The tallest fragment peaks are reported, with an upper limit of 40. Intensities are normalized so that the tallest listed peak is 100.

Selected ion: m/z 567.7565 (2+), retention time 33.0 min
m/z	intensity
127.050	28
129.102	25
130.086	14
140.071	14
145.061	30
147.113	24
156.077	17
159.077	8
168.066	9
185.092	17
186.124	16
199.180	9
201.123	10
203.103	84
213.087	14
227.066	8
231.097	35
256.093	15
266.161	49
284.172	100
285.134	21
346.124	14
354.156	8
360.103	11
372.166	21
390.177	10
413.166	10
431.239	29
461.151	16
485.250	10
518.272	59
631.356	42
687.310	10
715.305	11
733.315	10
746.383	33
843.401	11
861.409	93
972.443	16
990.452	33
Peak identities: y1 (147.113), y2 (284.172), y3 (431.239), y4 (518.272), y5 (631.356), y6 (746.383), y7 (861.409), y8 (990.452), b1 (145.061), y1-H2O (129.102), y1-NH3 (130.086), y2-H2O (266.161), y7-H2O (843.401), y8-H2O (972.443), b2-H2O (256.093), int LS (201.123), int FH (285.134), int SFH-H2O (354.156), int EDD (360.103), int SFH (372.166), int LSFH (485.250)
Potential peptides:
1) (+43.01)-TEDDLSFHK - secure
Modifications: carbamylation on the N-terminus; Elemental formula: C48H71N13O19; Monoisotopic mass: 1133.4989 Da; Mass error: -0.4 ppm; From protein: Tyrosine-protein kinase Fyn (FYN, P06241); Position in protein: 97-105; Observed mass: 1133.498 Da

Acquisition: Biological source: Homo sapiens. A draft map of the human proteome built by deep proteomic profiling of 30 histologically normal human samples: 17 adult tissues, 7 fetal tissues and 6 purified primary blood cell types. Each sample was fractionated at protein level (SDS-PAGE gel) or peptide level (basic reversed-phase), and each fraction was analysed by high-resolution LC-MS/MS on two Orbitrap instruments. Sample details: clinical group: histologically normal; time: adult; material: CD4+ T cells; extract: basic reversed-phase peptide fractionation; method: basic reversed-phase fractionation, LTQ Orbitrap Elite; fraction: 09. The protease used was trypsin. Note that fragmentation was by HCD.